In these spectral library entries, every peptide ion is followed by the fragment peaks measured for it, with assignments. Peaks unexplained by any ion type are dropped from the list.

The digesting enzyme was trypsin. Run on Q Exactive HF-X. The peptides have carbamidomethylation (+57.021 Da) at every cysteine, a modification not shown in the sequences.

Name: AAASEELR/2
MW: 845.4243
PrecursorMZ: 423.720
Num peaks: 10
102.055 15 immonium E
115.086 100 a2
143.081 100 b2
175.119 80 y1
288.202 43 y2
417.245 14 y3
546.285 23 y4
633.320 81 y5
704.361 93 y6
775.400 14 y7
Probability: 99%

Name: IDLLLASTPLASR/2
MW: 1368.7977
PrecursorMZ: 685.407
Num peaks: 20
175.118 14 y1
183.149 7 internal PL-CO
199.179 16 internal LL-CO
201.122 14 a2
211.143 5 internal PL
227.174 25 internal LL
229.117 50 b2
314.207 5 a3
342.201 100 b3
427.289 9 a4
455.284 24 b4
543.324 27 y5
644.370 16 y6
731.401 62 y7
784.420 5 y8-H2O
785.412 7 y8-NH3
802.438 94 y8
915.520 77 y9
1028.602 23 y10
1141.681 5 y11
Probability: 99%

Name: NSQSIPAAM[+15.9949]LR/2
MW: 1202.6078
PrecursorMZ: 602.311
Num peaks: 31
101.071 26 immonium Q
141.101 2 internal PA-CO
158.091 3 y1-NH3
169.096 4 internal PA
174.086 7 a2
175.118 14 y1
184.070 3 b2-H2O
198.086 12 internal SQ-H2O
201.122 3 internal SI
202.081 11 b2
216.096 9 internal SQ
285.116 8 internal SQS-H2O
288.201 7 y2
303.129 4 internal SQS
312.127 9 b3-H2O
313.111 7 b3-NH3
330.139 15 b3
337.684 6 y6²⁺
399.160 30 b4-H2O
417.171 11 b4
492.766 2 y9-H2O²⁺
512.241 3 b5-H2O
577.308 4 y5
610.364 100 y6-CH4SO
657.337 4 y6-NH3
674.362 97 y6
723.445 8 y7-CH4SO
787.449 7 y7
810.479 22 y8-CH4SO
874.473 16 y8
938.530 4 y9-CH4SO
Probability: 99%